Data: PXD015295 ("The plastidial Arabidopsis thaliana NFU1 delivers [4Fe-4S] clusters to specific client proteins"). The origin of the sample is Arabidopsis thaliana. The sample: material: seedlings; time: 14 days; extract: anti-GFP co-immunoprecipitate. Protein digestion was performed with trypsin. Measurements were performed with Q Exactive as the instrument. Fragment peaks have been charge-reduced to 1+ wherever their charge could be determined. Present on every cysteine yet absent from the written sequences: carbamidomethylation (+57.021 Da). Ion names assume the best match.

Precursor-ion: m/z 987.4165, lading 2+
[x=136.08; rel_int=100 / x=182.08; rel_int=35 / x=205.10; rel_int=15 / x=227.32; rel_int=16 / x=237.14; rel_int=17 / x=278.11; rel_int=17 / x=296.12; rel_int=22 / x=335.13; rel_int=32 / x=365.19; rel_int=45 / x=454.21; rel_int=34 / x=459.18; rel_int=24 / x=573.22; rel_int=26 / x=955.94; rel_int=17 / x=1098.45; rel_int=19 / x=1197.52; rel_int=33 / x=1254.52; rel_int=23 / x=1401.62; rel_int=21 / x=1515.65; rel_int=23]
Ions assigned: 182.08 = y1, 296.12 = y3, 459.18 = y4, 573.22 = y6, 237.14 = b2, 365.19 = b3, 1098.45 = b9, 1197.52 = b10, 1254.52 = b11, 1401.62 = b12, 1515.65 = b14, 278.11 = y3-H2O, 205.10 = internal GF, 335.13 = internal GGYG, 136.08 = Imm-Y
First choice: VHQPNYEDDVGFGGYGGY
How sure: 99%
Mods: none
Molecular formula: C89H116N22O30
Calculated monoisotopic mass: 1972.8228 Da
Mass error: -2.2 ppm
Bonds covered: 9 of 17
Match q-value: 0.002
Organism: Arabidopsis thaliana
Observed mass: 1972.818 Da
Residues whose order the peaks leave open: V1-H2, P4-D9